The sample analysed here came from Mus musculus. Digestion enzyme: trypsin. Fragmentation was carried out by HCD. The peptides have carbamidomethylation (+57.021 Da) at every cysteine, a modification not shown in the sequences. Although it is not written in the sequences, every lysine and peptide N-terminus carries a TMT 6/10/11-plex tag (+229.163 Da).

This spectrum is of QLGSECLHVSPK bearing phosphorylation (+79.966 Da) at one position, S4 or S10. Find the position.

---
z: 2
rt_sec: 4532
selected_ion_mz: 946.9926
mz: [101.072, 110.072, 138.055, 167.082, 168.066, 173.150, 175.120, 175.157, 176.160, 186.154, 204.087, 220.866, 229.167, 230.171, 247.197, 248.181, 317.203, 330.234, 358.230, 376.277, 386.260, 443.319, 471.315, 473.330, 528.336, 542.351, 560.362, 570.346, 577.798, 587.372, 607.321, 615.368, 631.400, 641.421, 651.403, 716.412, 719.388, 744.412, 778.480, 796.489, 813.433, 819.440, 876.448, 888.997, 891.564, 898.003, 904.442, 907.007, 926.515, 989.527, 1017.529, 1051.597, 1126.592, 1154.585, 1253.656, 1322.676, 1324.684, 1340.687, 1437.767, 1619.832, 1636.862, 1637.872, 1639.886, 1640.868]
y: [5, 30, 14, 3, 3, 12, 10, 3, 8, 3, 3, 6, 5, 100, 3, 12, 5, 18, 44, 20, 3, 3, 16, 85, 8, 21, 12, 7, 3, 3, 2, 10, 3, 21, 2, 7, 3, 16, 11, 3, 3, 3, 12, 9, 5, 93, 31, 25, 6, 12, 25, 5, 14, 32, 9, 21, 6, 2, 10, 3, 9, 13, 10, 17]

S10 is the modified position, so the peptide reads QLGSECLHVS[Phospho]PK. The assignment to S10 agrees with b6 at 904.442, b7 at 1017.529 and b8 at 1154.585, while the assignment to S4 does not.

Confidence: very strong
Marked peaks:
376.277	y1
473.330	y2
358.230	b1
471.315	b2
528.336	b3
615.368	b4
744.412	b5
904.442	b6
1017.529	b7
1154.585	b8
577.798	b8^2+
1253.656	b9
542.351	y3-H3PO4
641.421	y4-H3PO4
778.480	y5-H3PO4
891.564	y6-H3PO4
1051.597	y7-H3PO4
1324.684	y10-H3PO4
1437.767	y11-H3PO4
719.388	y11-H3PO4^2+
1322.676	b10-H3PO4
330.234	a1
443.319	a2
587.372	a4
716.412	a5
876.448	a6
989.527	a7
1126.592	a8
898.003	prec-H3PO4^2+
101.072	Q immonium
110.072	H immonium
230.171	whole tag